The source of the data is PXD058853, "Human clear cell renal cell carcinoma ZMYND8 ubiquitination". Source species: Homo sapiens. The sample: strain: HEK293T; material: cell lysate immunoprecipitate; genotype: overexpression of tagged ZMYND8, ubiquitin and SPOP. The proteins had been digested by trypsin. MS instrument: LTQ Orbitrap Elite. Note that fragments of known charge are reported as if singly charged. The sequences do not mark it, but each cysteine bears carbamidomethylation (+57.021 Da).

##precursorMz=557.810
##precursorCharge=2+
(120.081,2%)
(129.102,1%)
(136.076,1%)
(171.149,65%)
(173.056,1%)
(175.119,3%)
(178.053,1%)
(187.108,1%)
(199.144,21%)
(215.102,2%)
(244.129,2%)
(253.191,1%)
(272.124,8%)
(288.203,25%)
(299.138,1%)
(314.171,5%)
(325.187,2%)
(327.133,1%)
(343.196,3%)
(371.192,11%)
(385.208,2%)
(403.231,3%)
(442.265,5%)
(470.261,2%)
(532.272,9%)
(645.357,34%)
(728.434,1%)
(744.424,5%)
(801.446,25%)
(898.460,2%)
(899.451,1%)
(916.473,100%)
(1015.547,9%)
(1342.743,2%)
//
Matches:
1) VVDGVLEDIR (99%)
Explained intensity: 96%
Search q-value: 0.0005
Protein: Regulator of nonsense transcripts 2 (UPF2, Q9HAU5)
Observed mass: 1113.605 Da
Peak labels:
916.473: y8
171.149: a2
645.357: y5
288.203: y2
801.446: y7
199.144: b2
371.192: b4
1015.547: y9
532.272: y4
272.124: int VDG
314.171: b3
744.424: y6
442.265: a5
403.231: y3
175.119: y1
343.196: a4
898.460: y8-H2O
470.261: b5
385.208: int DGVL
215.102: int VD
899.451: y8-NH3
173.056: int DG
187.108: int VD-CO